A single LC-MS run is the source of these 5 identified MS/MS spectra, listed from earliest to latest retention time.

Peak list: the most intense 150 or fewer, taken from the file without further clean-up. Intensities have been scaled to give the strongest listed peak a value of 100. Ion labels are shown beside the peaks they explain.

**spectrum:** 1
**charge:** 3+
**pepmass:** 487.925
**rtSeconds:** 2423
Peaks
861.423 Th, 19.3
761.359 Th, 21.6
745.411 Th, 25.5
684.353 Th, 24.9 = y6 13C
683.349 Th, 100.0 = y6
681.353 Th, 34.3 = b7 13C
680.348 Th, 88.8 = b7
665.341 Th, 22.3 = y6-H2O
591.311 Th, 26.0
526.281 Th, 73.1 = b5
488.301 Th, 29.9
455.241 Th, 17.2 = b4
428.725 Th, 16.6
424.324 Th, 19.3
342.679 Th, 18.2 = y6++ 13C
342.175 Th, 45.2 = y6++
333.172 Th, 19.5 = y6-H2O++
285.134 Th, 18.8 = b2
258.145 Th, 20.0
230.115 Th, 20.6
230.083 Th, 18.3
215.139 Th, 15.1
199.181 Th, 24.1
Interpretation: HFGLAPGVPNSHTK - good
Matched intensity: 64%

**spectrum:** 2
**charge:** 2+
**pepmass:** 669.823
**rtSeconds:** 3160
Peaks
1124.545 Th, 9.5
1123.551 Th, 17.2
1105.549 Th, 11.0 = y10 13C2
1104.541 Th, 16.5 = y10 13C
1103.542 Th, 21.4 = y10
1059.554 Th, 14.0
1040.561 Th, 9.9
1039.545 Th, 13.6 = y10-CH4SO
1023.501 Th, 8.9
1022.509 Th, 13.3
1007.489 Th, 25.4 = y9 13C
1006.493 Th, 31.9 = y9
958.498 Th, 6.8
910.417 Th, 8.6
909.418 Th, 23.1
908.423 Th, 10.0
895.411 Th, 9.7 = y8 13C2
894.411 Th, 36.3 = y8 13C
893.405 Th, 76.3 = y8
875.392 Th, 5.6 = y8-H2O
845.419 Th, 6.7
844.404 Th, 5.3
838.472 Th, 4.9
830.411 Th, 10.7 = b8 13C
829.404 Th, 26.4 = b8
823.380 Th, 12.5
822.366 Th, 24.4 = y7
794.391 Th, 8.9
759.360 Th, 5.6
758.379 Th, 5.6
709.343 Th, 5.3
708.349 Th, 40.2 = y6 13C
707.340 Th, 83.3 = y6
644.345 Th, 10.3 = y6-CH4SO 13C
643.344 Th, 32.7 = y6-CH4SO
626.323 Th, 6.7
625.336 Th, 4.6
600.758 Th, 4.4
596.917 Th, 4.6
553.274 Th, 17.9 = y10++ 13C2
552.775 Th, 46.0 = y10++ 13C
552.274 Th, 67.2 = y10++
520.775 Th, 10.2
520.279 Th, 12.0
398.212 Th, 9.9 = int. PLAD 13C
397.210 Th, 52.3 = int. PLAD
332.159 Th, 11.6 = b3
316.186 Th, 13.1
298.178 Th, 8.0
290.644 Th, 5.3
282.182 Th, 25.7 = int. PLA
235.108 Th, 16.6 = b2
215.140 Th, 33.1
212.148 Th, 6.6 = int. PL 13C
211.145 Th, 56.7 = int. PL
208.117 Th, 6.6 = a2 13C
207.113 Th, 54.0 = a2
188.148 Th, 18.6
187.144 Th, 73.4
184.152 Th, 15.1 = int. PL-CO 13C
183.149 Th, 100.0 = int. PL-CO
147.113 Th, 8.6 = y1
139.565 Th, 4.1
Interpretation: AYPLADPTM[+15.9949]TNK via the M+1 peak - firm
Matched intensity: 72%

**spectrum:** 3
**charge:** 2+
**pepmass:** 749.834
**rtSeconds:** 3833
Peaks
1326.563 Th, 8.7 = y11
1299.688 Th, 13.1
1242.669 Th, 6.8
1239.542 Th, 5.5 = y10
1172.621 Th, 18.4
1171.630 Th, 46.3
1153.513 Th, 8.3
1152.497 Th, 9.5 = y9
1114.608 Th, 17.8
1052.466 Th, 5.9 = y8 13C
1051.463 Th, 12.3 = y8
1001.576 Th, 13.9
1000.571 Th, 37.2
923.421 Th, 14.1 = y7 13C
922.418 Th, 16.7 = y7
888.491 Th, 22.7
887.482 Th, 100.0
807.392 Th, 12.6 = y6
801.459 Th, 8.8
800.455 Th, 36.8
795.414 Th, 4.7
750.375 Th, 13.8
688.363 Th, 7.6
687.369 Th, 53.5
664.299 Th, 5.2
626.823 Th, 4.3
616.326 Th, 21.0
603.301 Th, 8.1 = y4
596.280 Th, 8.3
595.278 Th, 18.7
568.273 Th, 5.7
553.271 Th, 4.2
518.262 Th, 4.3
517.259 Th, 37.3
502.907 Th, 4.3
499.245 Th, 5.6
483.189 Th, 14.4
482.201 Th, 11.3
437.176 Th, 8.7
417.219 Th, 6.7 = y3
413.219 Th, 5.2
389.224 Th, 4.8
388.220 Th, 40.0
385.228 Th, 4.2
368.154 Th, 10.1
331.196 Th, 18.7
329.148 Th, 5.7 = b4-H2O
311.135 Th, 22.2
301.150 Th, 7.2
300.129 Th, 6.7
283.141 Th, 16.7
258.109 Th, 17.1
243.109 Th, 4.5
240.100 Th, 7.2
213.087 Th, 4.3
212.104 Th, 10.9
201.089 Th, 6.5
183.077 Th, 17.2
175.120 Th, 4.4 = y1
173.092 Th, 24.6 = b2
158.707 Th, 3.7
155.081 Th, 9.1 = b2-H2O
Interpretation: TASSTEN[+0.9840]GFWNQR - firm
Matched intensity: 16%

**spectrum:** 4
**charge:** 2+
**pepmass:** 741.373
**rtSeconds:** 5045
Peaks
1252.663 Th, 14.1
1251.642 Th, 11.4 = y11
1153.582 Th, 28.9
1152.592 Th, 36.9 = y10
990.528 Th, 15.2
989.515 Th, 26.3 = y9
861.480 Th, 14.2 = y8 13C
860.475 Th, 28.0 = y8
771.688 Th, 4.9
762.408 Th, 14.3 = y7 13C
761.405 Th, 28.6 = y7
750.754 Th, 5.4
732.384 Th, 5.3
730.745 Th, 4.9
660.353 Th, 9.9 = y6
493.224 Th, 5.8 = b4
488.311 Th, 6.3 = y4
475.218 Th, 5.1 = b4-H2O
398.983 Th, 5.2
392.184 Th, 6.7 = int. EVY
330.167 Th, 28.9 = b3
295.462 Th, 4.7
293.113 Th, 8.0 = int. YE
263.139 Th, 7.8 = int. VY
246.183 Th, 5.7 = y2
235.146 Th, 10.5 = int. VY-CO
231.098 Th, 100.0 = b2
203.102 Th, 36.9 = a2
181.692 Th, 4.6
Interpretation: TEVYEVTGDELVK - firm
Matched intensity: 81%

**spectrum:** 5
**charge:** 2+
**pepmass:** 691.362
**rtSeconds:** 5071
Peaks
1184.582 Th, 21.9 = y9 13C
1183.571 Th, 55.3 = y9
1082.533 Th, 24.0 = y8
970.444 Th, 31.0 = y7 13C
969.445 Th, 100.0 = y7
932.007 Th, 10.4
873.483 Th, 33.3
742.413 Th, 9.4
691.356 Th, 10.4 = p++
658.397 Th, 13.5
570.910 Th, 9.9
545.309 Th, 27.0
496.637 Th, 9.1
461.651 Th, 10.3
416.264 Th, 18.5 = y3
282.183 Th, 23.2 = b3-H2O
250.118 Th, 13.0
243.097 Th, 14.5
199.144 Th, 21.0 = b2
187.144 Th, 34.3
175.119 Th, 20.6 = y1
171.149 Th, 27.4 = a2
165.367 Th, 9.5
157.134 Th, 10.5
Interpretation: VVTIGYW[+31.9898]DQIR - good
Matched intensity: 63%

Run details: Species listed for the study: Ramazzottius varieornatus and Hypsibius exemplaris. Sample details: material: storage cells; treatment: starved 48 h. Digested with trypsin. MS2 spectra: HCD, acquired on Orbitrap Exploris 480.